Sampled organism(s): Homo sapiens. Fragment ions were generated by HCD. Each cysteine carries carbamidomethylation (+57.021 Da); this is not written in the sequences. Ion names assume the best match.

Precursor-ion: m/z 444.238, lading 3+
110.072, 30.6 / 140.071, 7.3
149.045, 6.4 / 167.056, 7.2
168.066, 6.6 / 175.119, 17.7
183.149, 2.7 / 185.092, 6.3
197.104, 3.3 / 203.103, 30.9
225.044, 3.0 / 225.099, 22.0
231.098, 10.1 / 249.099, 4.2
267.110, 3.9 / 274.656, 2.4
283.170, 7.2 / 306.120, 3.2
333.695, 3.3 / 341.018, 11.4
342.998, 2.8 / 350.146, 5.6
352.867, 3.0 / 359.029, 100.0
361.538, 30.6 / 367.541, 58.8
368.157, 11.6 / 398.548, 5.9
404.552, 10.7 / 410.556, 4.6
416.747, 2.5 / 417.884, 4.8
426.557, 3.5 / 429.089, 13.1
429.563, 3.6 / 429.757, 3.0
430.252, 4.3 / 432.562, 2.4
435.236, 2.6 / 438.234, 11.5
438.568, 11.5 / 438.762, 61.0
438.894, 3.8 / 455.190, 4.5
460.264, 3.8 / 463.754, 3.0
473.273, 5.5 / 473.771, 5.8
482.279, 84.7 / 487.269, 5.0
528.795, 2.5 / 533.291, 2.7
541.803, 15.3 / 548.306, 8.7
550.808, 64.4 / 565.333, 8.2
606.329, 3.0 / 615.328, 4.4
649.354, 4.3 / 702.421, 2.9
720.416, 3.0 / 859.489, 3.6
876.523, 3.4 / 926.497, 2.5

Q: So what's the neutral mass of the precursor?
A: From (m/z − 1.00728) × 3 we get 1329.692 Da.

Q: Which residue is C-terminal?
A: Arginine, R.

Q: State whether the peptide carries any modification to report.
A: The answer is no.

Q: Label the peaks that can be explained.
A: {"175.119": "y1", "565.333": "y4", "283.170": "y4++", "333.695": "y5++", "876.523": "y7", "438.762": "y7++", "482.279": "y8++", "550.808": "y9++", "367.541": "y9+++", "615.328": "y10++", "410.556": "y10+++", "231.098": "b2", "368.157": "b3", "455.190": "b4", "548.306": "y4-NH3", "274.656": "y4-NH3++", "649.354": "y5-NH3", "859.489": "y7-NH3", "429.757": "y7-H2O++", "430.252": "y7-NH3++", "473.273": "y8-H2O++", "541.803": "y9-H2O++", "606.329": "y10-H2O++", "350.146": "b3-H2O", "203.103": "a2", "438.234": "parent-H2O+++", "185.092": "internal SP", "197.104": "internal HS-CO", "225.099": "internal HS", "249.099": "internal EH-H2O", "267.110": "internal EH", "435.236": "internal HSPL", "110.072": "Imm-H", "438.568": "parent-H2O+++ 13C", "473.771": "y8-H2O++ 13C"}

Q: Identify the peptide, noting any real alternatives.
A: TEHSPLTPHRR (0.99)